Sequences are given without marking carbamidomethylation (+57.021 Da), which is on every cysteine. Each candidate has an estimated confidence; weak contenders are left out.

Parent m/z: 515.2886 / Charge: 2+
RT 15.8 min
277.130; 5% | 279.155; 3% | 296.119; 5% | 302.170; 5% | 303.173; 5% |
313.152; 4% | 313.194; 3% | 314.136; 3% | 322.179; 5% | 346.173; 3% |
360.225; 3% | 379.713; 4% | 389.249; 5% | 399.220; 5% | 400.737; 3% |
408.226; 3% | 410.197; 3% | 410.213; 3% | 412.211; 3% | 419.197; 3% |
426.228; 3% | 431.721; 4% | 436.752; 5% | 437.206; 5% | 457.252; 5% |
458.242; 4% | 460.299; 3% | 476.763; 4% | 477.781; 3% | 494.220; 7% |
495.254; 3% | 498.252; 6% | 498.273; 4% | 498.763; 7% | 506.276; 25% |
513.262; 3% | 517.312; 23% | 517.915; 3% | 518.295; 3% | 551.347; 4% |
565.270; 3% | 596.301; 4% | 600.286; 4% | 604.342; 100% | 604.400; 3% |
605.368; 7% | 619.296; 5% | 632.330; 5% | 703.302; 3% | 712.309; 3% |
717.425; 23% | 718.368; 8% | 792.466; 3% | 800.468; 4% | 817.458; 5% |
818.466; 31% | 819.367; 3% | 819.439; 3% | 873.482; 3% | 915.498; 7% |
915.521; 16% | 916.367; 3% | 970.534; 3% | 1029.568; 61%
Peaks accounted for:
389.249: y3 +LTR
517.312: y5 +GA
604.342: y6 +S
717.425: y7 +L
818.466: y8 +T
915.521: y9 +P
313.152: b3 +NPT
426.228: b4 +L
513.262: b5 +S
800.468: y8-H2O
400.737: y8-H2O²⁺
296.119: b3-NH3
408.226: b4-H2O
495.254: b5-H2O
506.276: parent-H2O²⁺
1029.568: parent
302.170: int. TLS
399.220: int. PTLS
Candidates:
1) NPTLSGALTR, probability 99%
Mods: none
Molecular formula: C43H76N14O15
Calculated mass: 1028.5615 Da
Bonds covered: 6 of 9
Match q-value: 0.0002
Order taken from the database: G6-A7, L8-R10

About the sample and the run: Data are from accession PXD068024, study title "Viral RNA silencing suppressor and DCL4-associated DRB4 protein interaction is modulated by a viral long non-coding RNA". The material is from Nicotiana benthamiana. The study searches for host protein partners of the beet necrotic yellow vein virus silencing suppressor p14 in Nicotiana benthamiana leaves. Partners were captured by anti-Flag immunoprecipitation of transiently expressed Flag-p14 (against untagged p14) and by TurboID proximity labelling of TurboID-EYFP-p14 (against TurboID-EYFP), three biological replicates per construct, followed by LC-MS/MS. Conditions of this sample: material: leaf; treatment: TurboID-EYFP-p14 (bait); extract: streptavidin enrichment of biotinylated proteins; dose: 200 µM biotin; time: 40 h post-infiltration plus 6 h biotin; method: timsTOF Pro 2, DDA. For digestion, trypsin was used.